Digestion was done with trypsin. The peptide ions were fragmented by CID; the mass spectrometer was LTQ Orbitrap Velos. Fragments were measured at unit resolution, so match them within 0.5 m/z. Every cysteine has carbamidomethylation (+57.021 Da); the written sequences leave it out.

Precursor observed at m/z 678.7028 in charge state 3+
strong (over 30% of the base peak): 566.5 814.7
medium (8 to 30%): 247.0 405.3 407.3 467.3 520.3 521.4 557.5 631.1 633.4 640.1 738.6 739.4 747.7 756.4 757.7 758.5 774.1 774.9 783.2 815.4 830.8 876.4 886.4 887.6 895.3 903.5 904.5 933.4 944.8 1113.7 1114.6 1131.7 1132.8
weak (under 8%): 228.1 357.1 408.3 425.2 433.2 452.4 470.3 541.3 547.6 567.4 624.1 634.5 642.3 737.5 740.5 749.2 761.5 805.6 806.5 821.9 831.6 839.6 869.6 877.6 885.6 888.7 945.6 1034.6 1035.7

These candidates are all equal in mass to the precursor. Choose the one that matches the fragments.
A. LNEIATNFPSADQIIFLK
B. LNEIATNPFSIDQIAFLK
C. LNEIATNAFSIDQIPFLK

Pick A, LNEIATNFPSADQIIFLK.

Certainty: 99%
Fragment ions: 407.3: y3+; 520.3: y4+; 633.4: y5+; 761.5: y6+; 876.4: y7+; 1034.6: y9+; 1131.7: y10+; 566.5: y10++; 640.1: y11++; 747.7: y13++; 783.2: y14++; 839.6: y15++; 228.1: b2+; 357.1: b3+; 470.3: b4+; 541.3: b5+; 642.3: b6+; 756.4: b7+; 903.5: b8+; 814.7: b15++; 944.8: b17++; 1113.7: y10-H2O+; 557.5: y10-H2O++; 631.1: y11-H2O++; 738.6: y13-H2O++; 774.1: y14-H2O++; 886.4: b8-NH3+; 805.6: b15-H2O++; 408.3: y3+ 13C; 634.5: y5+ 13C; 877.6: y7+ 13C; 904.5: b8+ 13C; 1114.6: y10-H2O+ 13C